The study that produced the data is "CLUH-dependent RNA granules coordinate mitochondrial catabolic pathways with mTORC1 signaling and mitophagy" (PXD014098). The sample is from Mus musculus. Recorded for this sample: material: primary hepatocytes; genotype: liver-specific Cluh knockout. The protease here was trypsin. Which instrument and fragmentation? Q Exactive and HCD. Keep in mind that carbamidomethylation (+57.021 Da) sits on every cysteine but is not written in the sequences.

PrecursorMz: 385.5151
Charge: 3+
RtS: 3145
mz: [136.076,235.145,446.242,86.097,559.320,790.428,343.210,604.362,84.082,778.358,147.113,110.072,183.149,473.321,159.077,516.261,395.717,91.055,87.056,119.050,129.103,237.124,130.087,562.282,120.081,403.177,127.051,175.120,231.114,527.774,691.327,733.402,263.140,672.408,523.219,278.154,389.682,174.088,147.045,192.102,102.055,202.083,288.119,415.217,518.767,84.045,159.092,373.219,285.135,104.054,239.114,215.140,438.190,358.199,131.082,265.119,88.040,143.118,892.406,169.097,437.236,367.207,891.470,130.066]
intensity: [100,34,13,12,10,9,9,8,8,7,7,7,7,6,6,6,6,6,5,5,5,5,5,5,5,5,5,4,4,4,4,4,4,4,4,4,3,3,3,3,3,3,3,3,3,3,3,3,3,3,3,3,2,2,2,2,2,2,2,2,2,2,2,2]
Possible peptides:
#1 YVNSEFHMK 99%
Mass error: +0.7 ppm; Intensity explained: 55%; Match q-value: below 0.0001; Protein match: Cytochrome P450 2A12 (Cyp2a12, P56593); Measured neutral mass: 1153.523 Da; Stretches of unproven order: Y1-V2
Labelled peaks: imm. Y = 136.08; a2 = 235.15; imm. K-NH3 = 84.08; y6 = 778.36; y1 = 147.11; imm. H = 110.07; imm. N = 87.06; y1-H2O = 129.10; y1-NH3 = 130.09; y4 = 562.28; imm. F = 120.08; y5 = 691.33; b2 = 263.14; y2 = 278.15; y6++ = 389.68; internal NS-CO = 174.09; imm. E = 102.06; internal NS = 202.08; y3 = 415.22; imm. E-H2O = 84.05; internal FH = 285.14; imm. M = 104.05; y7-NH3++ = 438.19; y7 = 892.41